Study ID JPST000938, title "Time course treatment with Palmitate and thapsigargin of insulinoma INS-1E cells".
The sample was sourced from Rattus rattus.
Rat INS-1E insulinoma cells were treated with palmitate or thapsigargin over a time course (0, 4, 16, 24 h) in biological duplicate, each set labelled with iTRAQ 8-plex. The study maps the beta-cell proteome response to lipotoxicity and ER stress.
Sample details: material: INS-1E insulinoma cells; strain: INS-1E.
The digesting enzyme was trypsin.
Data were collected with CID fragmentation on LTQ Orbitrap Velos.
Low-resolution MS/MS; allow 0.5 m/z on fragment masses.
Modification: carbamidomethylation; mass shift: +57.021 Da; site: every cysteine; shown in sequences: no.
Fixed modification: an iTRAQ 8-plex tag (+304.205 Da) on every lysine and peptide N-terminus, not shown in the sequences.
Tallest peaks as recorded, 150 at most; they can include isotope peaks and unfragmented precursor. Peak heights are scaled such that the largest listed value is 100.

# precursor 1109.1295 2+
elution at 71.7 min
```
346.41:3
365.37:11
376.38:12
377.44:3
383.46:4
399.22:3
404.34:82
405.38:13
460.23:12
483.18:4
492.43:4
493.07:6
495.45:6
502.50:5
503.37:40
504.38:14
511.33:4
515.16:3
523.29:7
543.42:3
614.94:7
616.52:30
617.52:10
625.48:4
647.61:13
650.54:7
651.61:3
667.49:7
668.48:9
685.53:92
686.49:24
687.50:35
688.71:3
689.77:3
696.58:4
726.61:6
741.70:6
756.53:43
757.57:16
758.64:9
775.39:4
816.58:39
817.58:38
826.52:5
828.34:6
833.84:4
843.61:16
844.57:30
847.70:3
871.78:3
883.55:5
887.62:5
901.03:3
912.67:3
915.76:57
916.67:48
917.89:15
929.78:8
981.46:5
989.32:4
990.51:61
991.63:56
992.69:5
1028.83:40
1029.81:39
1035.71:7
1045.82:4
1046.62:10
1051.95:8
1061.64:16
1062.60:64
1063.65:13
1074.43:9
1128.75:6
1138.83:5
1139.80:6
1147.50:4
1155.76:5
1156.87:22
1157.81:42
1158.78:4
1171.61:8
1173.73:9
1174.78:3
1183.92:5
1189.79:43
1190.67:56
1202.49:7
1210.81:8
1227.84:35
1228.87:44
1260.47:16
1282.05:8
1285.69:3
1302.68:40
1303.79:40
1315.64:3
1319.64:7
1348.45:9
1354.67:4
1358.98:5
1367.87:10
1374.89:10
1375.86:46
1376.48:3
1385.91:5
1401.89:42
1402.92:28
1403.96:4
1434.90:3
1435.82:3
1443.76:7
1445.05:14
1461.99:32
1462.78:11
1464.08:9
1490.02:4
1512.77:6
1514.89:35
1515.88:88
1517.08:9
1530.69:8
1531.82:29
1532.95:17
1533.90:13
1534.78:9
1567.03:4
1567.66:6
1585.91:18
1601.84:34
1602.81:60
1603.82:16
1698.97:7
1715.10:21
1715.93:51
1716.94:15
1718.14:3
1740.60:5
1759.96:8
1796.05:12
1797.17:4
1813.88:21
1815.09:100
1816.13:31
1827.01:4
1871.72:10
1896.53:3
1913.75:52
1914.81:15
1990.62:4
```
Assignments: y6 = 685.53 | y7 = 756.53 | y8 = 843.61 | y9 = 990.51 | y10 = 1061.64 | y11 = 1189.79 | y12 = 1302.68 | y13 = 1401.89 | y14 = 1530.69 | y15 = 1601.84 | y16 = 1715.10 | y17 = 1813.88 | b1 = 404.34 | b2 = 503.37 | b3 = 616.52 | b4 = 687.50 | b5 = 816.58 | b6 = 915.76 | b7 = 1028.83 | b8 = 1156.87 | b9 = 1227.84 | b10 = 1374.89 | b11 = 1461.99 | y6-H2O = 667.49 | y6-NH3 = 668.48 | y8-NH3 = 826.52 | y12-NH3 = 1285.69 | y17-H2O = 1796.05 | b8-H2O = 1138.83 | b8-NH3 = 1139.80 | b9-NH3 = 1210.81 | b11-NH3 = 1445.05 | a1 = 376.38 | a6 = 887.62 | a8 = 1128.75 | b1 M+1 = 405.38 | b2 M+1 = 504.38 | b3 M+1 = 617.52 | y6 M+1 = 686.49 | y7 M+1 = 757.57 | y12 M+1 = 1303.79 | y13 M+1 = 1402.92
Assignment: VVLAEVIQAFSAPENAVR
Chance of being right: 0.99
Molecular formula: C93[13C]7H165N26[15N]O29
Precursor error: -1.2 ppm
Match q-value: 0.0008
Observed mass: 2216.244 Da